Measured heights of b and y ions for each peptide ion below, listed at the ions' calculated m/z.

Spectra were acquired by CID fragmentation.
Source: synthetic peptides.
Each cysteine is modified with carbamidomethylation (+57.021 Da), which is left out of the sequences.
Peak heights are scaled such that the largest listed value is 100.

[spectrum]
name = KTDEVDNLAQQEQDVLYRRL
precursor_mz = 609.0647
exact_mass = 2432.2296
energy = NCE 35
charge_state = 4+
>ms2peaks
m=759.905 h=100 y12^2+
m=724.386 h=80 y11^2+
m=660.357 h=55 y10^2+
m=458.225 h=28 b8^2+
m=596.328 h=25 y9^2+
m=802.358 h=24 b7
m=483.260 h=22 y11^3+
m=716.019 h=21 b18^3+
m=915.442 h=18 b8
m=444.304 h=17 y3
m=493.743 h=17 b9^2+
m=531.806 h=12 y8^2+
m=986.479 h=7 b9
m=816.447 h=6 y13^2+
m=557.772 h=6 b10^2+
m=686.323 h=6 b12^2+
m=440.574 h=6 y10^3+
m=544.634 h=6 y13^3+
m=769.052 h=6 y19^3+
m=573.288 h=5 b5
m=582.648 h=5 y14^3+
m=621.802 h=4 b11^2+
m=688.315 h=4 b6
m=768.052 h=4 b19^3+
m=401.682 h=4 b7^2+
m=873.468 h=3 y14^2+
m=474.219 h=3 b4
m=620.990 h=3 y15^3+
m=410.264 h=2 y6^2+
m=807.866 h=2 b14^2+
m=467.777 h=2 y7^2+
m=930.982 h=2 y15^2+
m=360.729 h=1 y5^2+
m=735.370 h=1 y18^3+
m=750.352 h=1 b13^2+
m=1114.537 h=1 b10
m=230.150 h=1 b2
m=345.177 h=1 b3
m=344.661 h=1 b6^2+
m=720.452 h=1 y5
m=819.520 h=1 y6
m=857.400 h=1 b15^2+
m=913.942 h=1 b16^2+
m=697.027 h=1 y17^3+
m=304.187 h=1 y4^2+
m=312.187 h=1 y7^3+
m=354.873 h=1 y8^3+
m=287.148 h=1 b5^2+
m=980.516 h=1 y16^2+
m=934.547 h=1 y7
m=288.203 h=1 y2
m=222.656 h=1 y3^2+
m=1045.037 h=1 y17^2+
m=1062.605 h=1 y8
m=1073.524 h=1 b18^2+
m=273.845 h=1 y6^3+
m=203.127 h=1 y4^3+
m=1242.596 h=1 b11
m=1102.551 h=1 y18^2+
m=1371.639 h=1 b12
m=1614.724 h=1 b14
m=995.474 h=1 b17^2+
m=607.367 h=1 y4

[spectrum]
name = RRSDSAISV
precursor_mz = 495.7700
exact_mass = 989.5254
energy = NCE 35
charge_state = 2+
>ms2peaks
m=258.138 h=100 b4^2+
m=393.714 h=81 b7^2+
m=437.230 h=71 b8^2+
m=515.268 h=43 b4
m=337.172 h=34 b6^2+
m=205.118 h=21 y2
m=313.210 h=17 b2
m=417.719 h=15 y8^2+
m=301.654 h=12 b5^2+
m=476.271 h=11 y5
m=318.202 h=8 y3
m=786.422 h=5 b7
m=673.338 h=4 b6
m=400.242 h=3 b3
m=873.454 h=2 b8
m=834.432 h=1 y8
m=602.300 h=1 b5
m=389.239 h=1 y4
m=678.330 h=1 y7
m=591.298 h=1 y6

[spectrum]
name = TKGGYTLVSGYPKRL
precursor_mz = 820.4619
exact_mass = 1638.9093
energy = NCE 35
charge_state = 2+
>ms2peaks
m=705.891 h=100 y13^2+
m=919.536 h=71 y8
m=513.351 h=70 y4
m=1410.774 h=47 y13
m=733.436 h=46 y6
m=1133.668 h=45 y10
m=1127.573 h=44 b11
m=1032.620 h=39 y9
m=754.915 h=30 b14^2+
m=769.938 h=25 y14^2+
m=721.388 h=23 b7
m=907.488 h=21 b9
m=676.414 h=17 y5
m=507.256 h=15 b5
m=608.304 h=12 b6
m=677.380 h=11 y12^2+
m=1353.753 h=11 y12
m=1296.731 h=8 y11
m=344.193 h=8 b4
m=964.510 h=7 b10
m=288.203 h=6 y2
m=416.298 h=4 y3
m=567.338 h=4 y10^2+
m=612.817 h=3 b12^2+
m=361.198 h=3 b7^2+
m=648.869 h=3 y11^2+
m=454.248 h=2 b9^2+
m=564.290 h=2 b11^2+
m=1352.721 h=2 b13
m=287.171 h=2 b3
m=482.759 h=2 b10^2+
m=460.272 h=1 y8^2+
m=410.732 h=1 b8^2+
m=410.737 h=1 y7^2+
m=230.150 h=1 b2

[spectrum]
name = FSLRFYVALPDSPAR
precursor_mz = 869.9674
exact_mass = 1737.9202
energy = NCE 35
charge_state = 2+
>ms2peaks
m=1309.694 h=100 b11
m=430.241 h=53 y4
m=1097.614 h=17 b9
m=1235.642 h=11 y11
m=826.442 h=10 y8
m=642.321 h=9 y6
m=1088.573 h=8 y10
m=925.510 h=5 y9
m=755.405 h=5 y7
m=984.530 h=3 b8
m=913.493 h=3 b7
m=504.293 h=3 b4
m=1564.816 h=3 b14
m=796.433 h=3 y14^2+
m=1396.726 h=3 b12
m=814.425 h=3 b6
m=651.361 h=1 b5
m=343.209 h=1 y3
m=457.250 h=1 b7^2+
m=696.375 h=1 y12^2+
m=747.393 h=1 b13^2+
m=549.311 h=1 b9^2+
m=492.769 h=1 b8^2+
m=545.268 h=1 y5
m=1194.667 h=1 b10
m=618.325 h=1 y11^2+
m=1591.859 h=1 y14
m=378.206 h=1 y7^2+
m=463.259 h=1 y9^2+
m=1391.743 h=1 y12
m=655.351 h=1 b11^2+
m=348.192 h=1 b3
m=246.156 h=1 y2
m=1493.779 h=1 b13

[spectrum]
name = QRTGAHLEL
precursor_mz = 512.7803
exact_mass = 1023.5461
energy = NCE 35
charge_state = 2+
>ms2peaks
m=447.233 h=100 b8^2+
m=382.712 h=46 b7^2+
m=326.170 h=30 b6^2+
m=651.332 h=23 b6
m=764.416 h=18 b7
m=374.229 h=13 y3
m=740.394 h=3 y7
m=261.145 h=3 y2
m=285.167 h=2 b2
m=443.236 h=1 b4
m=582.325 h=1 y5
m=893.459 h=1 b8
m=639.346 h=1 y6
m=386.215 h=1 b3
m=320.177 h=1 y6^2+
m=896.495 h=1 y8
m=291.666 h=1 y5^2+
m=222.122 h=1 b4^2+
m=256.147 h=1 y4^2+

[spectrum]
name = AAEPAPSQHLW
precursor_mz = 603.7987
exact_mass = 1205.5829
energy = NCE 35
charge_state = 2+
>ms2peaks
m=468.240 h=100 y8^2+
m=935.473 h=61 y8
m=767.383 h=34 y6
m=532.762 h=24 y9^2+
m=440.214 h=16 b5
m=272.124 h=9 b3
m=384.195 h=5 y6^2+
m=1002.500 h=3 b10
m=501.754 h=2 b10^2+
m=838.421 h=2 y7
m=537.267 h=2 b6
m=455.240 h=2 y3
m=568.280 h=2 y10^2+
m=205.097 h=1 y1
m=419.714 h=1 y7^2+
m=670.331 h=1 y5
m=1064.516 h=1 y9
m=583.299 h=1 y4
m=752.357 h=1 b8
m=889.416 h=1 b9
m=318.181 h=1 y2
m=369.177 h=1 b4
m=624.299 h=1 b7
m=445.212 h=1 b9^2+

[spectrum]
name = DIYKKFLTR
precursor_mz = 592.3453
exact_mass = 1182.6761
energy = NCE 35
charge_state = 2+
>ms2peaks
m=664.414 h=100 y5
m=534.832 h=90 y8^2+
m=536.319 h=82 y4
m=478.290 h=70 y7^2+
m=792.509 h=33 y6
m=396.758 h=18 y6^2+
m=955.572 h=18 y7
m=389.251 h=12 y3
m=648.372 h=10 b5
m=392.182 h=10 b3
m=229.118 h=10 b2
m=1009.572 h=6 b8
m=276.167 h=6 y2
m=795.440 h=4 b6
m=520.277 h=4 b4
m=908.524 h=3 b7
m=175.119 h=3 y1
m=332.711 h=1 y5^2+
m=324.689 h=1 b5^2+
m=505.289 h=1 b8^2+
m=398.224 h=1 b6^2+

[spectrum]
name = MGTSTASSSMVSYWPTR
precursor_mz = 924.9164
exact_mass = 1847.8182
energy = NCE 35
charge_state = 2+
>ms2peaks
m=809.394 h=100 y6
m=559.299 h=88 y4
m=908.462 h=56 y7
m=373.219 h=55 y3
m=810.330 h=52 b9
m=1300.599 h=50 y11
m=1213.567 h=32 y10
m=1126.535 h=27 y9
m=722.362 h=26 y5
m=1040.439 h=24 b11
m=1476.613 h=23 b14
m=1371.636 h=22 y12
m=1039.503 h=22 y8
m=1127.471 h=17 b12
m=723.298 h=16 b8
m=1290.534 h=10 b13
m=830.885 h=8 y15^2+
m=941.370 h=6 b10
m=1674.714 h=5 b16
m=1472.684 h=5 y13
m=686.322 h=5 y12^2+
m=636.266 h=5 b7
m=520.255 h=4 y8^2+
m=780.362 h=3 y14^2+
m=478.197 h=3 b5
m=859.396 h=3 y16^2+
m=276.167 h=3 y2
m=549.234 h=2 b6
m=607.287 h=2 y10^2+
m=1559.716 h=2 y14
m=290.117 h=2 b3
m=377.149 h=1 b4

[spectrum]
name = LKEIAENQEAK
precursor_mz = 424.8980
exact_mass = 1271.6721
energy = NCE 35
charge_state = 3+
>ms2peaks
m=589.294 h=100 y5
m=555.350 h=52 b5
m=484.313 h=39 b4
m=475.251 h=37 y4
m=718.337 h=37 y6
m=218.150 h=37 y2
m=242.186 h=34 b2
m=295.151 h=29 y5^2+
m=580.301 h=29 y10^2+
m=347.193 h=28 y3
m=278.179 h=28 b5^2+
m=399.721 h=27 b7^2+
m=684.393 h=25 b6
m=528.272 h=20 b9^2+
m=516.254 h=12 y9^2+
m=563.791 h=12 b10^2+
m=147.113 h=11 y1
m=371.229 h=9 b3
m=798.436 h=4 b7
m=789.374 h=3 y7
m=238.129 h=3 y4^2+
m=926.494 h=1 b8
m=186.118 h=1 b3^2+
m=174.100 h=1 y3^2+
m=1031.500 h=1 y9
m=902.458 h=1 y8
m=1055.537 h=1 b9
m=121.597 h=1 b2^2+

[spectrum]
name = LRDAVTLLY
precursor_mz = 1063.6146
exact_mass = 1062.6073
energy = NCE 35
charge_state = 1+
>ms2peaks
m=882.541 h=100 b8
m=769.457 h=35 b7
m=385.219 h=22 b3
m=656.373 h=7 b6
m=555.325 h=6 b5
m=456.257 h=5 b4
m=950.531 h=3 y8
m=679.403 h=3 y6
m=509.297 h=2 y4
m=794.429 h=1 y7
m=608.365 h=1 y5
m=408.249 h=1 y3
m=295.165 h=1 y2

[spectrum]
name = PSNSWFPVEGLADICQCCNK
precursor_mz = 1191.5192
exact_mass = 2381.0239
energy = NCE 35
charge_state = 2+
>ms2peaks
m=1663.724 h=100 y14
m=1338.560 h=36 y11
m=982.390 h=30 y7
m=1097.417 h=22 y8
m=1810.792 h=22 y15
m=869.306 h=21 y6
m=1168.454 h=20 y9
m=1467.603 h=19 y12
m=719.315 h=16 b6
m=1400.648 h=13 b13
m=1044.479 h=12 b9
m=1513.732 h=7 b14
m=915.436 h=7 b8
m=572.246 h=7 b5
m=1099.477 h=6 y18^2+
m=1281.538 h=6 y10
m=1285.621 h=5 b12
m=905.900 h=5 y15^2+
m=581.217 h=5 y4
m=709.276 h=4 y5
m=832.365 h=4 y14^2+
m=1566.671 h=4 y13
m=386.167 h=3 b4
m=1214.584 h=3 b11
m=1101.500 h=3 b10
m=1042.455 h=3 y17^2+
m=421.186 h=2 y3
m=1673.763 h=2 b15
m=816.367 h=1 b7
m=1996.871 h=1 y16
m=1801.821 h=1 b16
m=641.273 h=1 y10^2+
m=1142.993 h=1 y19^2+
m=1961.852 h=1 b17
m=734.305 h=1 y12^2+